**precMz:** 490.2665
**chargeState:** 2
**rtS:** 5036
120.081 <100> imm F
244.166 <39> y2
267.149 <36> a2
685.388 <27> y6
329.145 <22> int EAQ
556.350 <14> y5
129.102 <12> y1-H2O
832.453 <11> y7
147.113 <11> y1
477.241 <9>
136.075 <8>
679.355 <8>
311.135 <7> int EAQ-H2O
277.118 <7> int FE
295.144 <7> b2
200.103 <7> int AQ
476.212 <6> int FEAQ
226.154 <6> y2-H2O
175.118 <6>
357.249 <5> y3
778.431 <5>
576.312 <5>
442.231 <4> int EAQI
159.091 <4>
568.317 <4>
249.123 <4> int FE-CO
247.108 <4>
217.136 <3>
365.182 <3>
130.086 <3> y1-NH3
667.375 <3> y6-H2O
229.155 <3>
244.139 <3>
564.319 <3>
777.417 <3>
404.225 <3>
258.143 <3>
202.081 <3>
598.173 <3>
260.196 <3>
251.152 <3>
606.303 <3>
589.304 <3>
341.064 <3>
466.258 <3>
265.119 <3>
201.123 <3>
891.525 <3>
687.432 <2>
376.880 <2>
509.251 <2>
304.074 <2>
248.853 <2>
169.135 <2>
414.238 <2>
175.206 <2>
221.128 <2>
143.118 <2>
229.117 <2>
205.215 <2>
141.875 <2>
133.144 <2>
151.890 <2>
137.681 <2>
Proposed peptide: FFEAQIPK
Confidence: high
Other possibilities: nothing close
Mods: none
Chemical formula: C48H70N10O12
Precursor mass error: +1.0 ppm
Explained intensity: 70%
Backbone bonds with an ion: 6 of 7
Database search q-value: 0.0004
Source protein: Putative RNA polymerase II subunit B1 CTD phosphatase RPAP2 (RPAP2, Q8IXW5)
Observed mass: 978.518 Da

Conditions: This sample is of Homo sapiens origin. Conditions of this sample: strain: HEK293T; material: cells; genotype: 3x-FLAG empty vector; treatment: anti-FLAG pull-down; extract: anti-FLAG immunoprecipitation. Enzyme: trypsin. How were the spectra acquired? On Orbitrap Fusion, using HCD.